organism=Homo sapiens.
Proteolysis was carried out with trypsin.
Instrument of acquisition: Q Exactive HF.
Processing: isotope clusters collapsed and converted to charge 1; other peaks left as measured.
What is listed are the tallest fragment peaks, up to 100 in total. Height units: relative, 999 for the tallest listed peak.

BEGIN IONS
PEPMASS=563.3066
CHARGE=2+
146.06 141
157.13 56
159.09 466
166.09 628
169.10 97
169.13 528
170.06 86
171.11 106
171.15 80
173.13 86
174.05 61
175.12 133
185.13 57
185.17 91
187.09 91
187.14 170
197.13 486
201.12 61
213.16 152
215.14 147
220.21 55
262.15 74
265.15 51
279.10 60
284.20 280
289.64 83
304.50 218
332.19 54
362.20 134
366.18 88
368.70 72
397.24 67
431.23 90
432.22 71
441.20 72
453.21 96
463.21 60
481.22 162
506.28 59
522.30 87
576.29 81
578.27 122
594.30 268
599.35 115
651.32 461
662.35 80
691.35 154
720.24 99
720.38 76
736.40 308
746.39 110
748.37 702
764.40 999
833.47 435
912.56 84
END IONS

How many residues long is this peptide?
11 residues long.

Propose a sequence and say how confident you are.
GGQTHLGLPVF, 99%

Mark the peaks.
b8 at 764.40, y1 at 166.09, b7 at 651.32, a8 at 736.40, int LGL at 284.20, b6 at 594.30, b5 at 481.22, y3 at 362.20, b8-H2O at 746.39, b9^2+ at 431.23, b6-H2O at 576.29, b5-H2O at 463.21, y9^2+ at 506.28, y2 at 265.15

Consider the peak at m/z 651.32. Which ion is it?
m/z 651.32 is b7: the first 7 residues (GGQTHLG), charge 1+.

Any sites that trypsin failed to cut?
There are none.

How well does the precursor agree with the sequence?
Theoretical m/z = 563.3062, thus error = +0.7 ppm.